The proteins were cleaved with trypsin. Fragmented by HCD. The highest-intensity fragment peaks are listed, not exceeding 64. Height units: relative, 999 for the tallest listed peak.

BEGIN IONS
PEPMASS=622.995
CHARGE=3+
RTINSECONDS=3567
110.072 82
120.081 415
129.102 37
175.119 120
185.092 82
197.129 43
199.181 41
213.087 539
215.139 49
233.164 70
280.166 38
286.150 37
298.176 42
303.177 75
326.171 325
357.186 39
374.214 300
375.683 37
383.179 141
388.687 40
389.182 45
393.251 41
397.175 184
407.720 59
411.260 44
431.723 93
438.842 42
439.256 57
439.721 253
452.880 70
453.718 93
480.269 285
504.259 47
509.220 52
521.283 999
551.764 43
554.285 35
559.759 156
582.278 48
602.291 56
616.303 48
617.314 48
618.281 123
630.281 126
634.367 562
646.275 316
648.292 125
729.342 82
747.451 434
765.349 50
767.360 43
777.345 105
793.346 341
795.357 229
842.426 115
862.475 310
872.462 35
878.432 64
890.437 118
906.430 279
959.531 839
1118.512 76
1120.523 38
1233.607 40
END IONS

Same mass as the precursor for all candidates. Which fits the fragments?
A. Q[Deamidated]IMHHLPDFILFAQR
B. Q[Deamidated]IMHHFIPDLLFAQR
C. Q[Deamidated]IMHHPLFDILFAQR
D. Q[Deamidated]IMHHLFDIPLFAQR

Choice B, Q[Deamidated]IMHHFIPDLLFAQR. Compare the matched b and y ions: 10 for A, 13 for B, 11 for C and 10 for D.

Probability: 0.99
Peak labels: 175.119 (y1+) | 303.177 (y2+) | 374.214 (y3+) | 521.283 (y4+) | 634.367 (y5+) | 747.451 (y6+) | 862.475 (y7+) | 959.531 (y8+) | 480.269 (y8++) | 648.292 (b5+) | 795.357 (b6+) | 1120.523 (b9+) | 1233.607 (b10+) | 286.150 (y2-NH3+) | 357.186 (y3-NH3+) | 504.259 (y4-NH3+) | 630.281 (b5-H2O+) | 777.345 (b6-H2O+) | 389.182 (b6-H2O++) | 890.437 (b7-H2O+) | 551.764 (b9-H2O++) | 215.139 (a2+) | 767.360 (a6+) | 185.092 (internal PD-CO) | 213.087 (internal PD) | 326.171 (internal IPD) | 439.256 (internal IPDL) | 110.072 (imm H) | 120.081 (imm F)